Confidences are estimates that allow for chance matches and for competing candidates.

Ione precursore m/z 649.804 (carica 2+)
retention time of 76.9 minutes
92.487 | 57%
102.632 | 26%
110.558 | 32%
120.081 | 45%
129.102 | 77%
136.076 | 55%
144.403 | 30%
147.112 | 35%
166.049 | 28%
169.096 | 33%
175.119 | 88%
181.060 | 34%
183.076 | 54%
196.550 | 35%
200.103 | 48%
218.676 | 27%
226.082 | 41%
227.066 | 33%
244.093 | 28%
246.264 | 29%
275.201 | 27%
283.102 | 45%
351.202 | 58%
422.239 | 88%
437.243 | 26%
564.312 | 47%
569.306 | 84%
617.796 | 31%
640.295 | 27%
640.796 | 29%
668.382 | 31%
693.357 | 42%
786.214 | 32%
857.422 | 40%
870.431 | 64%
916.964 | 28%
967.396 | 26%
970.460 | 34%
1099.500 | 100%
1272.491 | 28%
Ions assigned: 120.081 = imm F, 129.102 = y1-H2O, 147.112 = y1, 226.082 = b2-H2O, 227.066 = b2-NH3, 244.093 = b2, 283.102 = b3-H2O, 351.202 = y3, 422.239 = y4, 569.306 = y5, 640.796 = parent-H2O++, 870.431 = y8
Candidate: QDGQSDVFAGFK [0.99]
Modifications: none
Chemical formula: C57H83N15O20
Monoisotopic mass: 1297.5939 Da
Matched intensity: 36%
Bond coverage: 6 of 11
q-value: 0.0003
Source protein: Cystathionine gamma-lyase (CTH, A0A671Z3I2)
Taxon: Sparus aurata
Measured neutral mass: 1297.593 Da
Order not fixed by the main ion series: Q1-D2, G3-Q4, S5-V7, G10-F11

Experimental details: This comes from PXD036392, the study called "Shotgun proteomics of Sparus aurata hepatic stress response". This sample is of Sparus aurata origin. The sample: material: liver; trial: net handling; time: 45 days. Cleavage enzyme: trypsin. Recorded on Q Exactive.